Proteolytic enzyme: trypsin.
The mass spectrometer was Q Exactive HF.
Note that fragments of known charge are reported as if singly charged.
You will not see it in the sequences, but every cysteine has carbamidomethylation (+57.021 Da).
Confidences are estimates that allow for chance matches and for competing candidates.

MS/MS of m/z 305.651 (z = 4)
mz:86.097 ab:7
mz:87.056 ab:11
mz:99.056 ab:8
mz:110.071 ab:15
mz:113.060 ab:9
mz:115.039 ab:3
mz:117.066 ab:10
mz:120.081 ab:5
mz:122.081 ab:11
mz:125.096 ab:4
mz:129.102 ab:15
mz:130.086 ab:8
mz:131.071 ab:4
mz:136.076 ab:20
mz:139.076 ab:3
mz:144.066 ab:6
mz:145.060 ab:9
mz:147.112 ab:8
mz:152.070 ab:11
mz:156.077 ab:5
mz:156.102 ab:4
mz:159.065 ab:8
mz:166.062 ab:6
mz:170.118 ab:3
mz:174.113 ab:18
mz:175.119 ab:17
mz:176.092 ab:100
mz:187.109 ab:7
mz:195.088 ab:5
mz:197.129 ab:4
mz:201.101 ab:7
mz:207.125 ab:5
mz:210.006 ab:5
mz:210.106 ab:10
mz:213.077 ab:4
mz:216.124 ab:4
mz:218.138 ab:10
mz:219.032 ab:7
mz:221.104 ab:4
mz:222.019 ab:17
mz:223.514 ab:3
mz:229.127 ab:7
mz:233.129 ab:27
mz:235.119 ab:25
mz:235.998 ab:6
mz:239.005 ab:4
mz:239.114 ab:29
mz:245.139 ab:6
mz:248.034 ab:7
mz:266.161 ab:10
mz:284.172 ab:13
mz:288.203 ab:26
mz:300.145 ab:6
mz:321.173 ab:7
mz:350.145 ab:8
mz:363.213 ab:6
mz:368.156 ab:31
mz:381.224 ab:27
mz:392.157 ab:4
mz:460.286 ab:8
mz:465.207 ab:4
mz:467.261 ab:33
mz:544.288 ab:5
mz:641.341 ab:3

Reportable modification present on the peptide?
No, none to report.

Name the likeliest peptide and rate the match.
{"THEPNPYPHK": "99%"}

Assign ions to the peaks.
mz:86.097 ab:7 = unknown
mz:87.056 ab:11 = imm. N
mz:99.056 ab:8 = unknown
mz:110.071 ab:15 = imm. H
mz:113.060 ab:9 = unknown
mz:115.039 ab:3 = unknown
mz:117.066 ab:10 = unknown
mz:120.081 ab:5 = unknown
mz:122.081 ab:11 = unknown
mz:125.096 ab:4 = unknown
mz:129.102 ab:15 = y1-H2O
mz:130.086 ab:8 = y1-NH3
mz:131.071 ab:4 = unknown
mz:136.076 ab:20 = imm. Y
mz:139.076 ab:3 = unknown
mz:144.066 ab:6 = unknown
mz:145.060 ab:9 = unknown
mz:147.112 ab:8 = y1
mz:152.070 ab:11 = unknown
mz:156.077 ab:5 = unknown
mz:156.102 ab:4 = unknown
mz:159.065 ab:8 = unknown
mz:166.062 ab:6 = unknown
mz:170.118 ab:3 = unknown
mz:174.113 ab:18 = unknown
mz:175.119 ab:17 = unknown
mz:176.092 ab:100 = unknown
mz:187.109 ab:7 = unknown
mz:195.088 ab:5 = unknown
mz:197.129 ab:4 = unknown
mz:201.101 ab:7 = unknown
mz:207.125 ab:5 = unknown
mz:210.006 ab:5 = unknown
mz:210.106 ab:10 = unknown
mz:213.077 ab:4 = unknown
mz:216.124 ab:4 = unknown
mz:218.138 ab:10 = unknown
mz:219.032 ab:7 = unknown
mz:221.104 ab:4 = b2-H2O
mz:222.019 ab:17 = unknown
mz:223.514 ab:3 = unknown
mz:229.127 ab:7 = unknown
mz:233.129 ab:27 = unknown
mz:235.119 ab:25 = unknown
mz:235.998 ab:6 = unknown
mz:239.005 ab:4 = unknown
mz:239.114 ab:29 = b2
mz:245.139 ab:6 = unknown
mz:248.034 ab:7 = unknown
mz:266.161 ab:10 = y2-H2O
mz:284.172 ab:13 = y2
mz:288.203 ab:26 = unknown
mz:300.145 ab:6 = unknown
mz:321.173 ab:7 = y5++
mz:350.145 ab:8 = b3-H2O
mz:363.213 ab:6 = y3-H2O
mz:368.156 ab:31 = b3
mz:381.224 ab:27 = y3
mz:392.157 ab:4 = unknown
mz:460.286 ab:8 = unknown
mz:465.207 ab:4 = b4
mz:467.261 ab:33 = unknown
mz:544.288 ab:5 = y4
mz:641.341 ab:3 = y5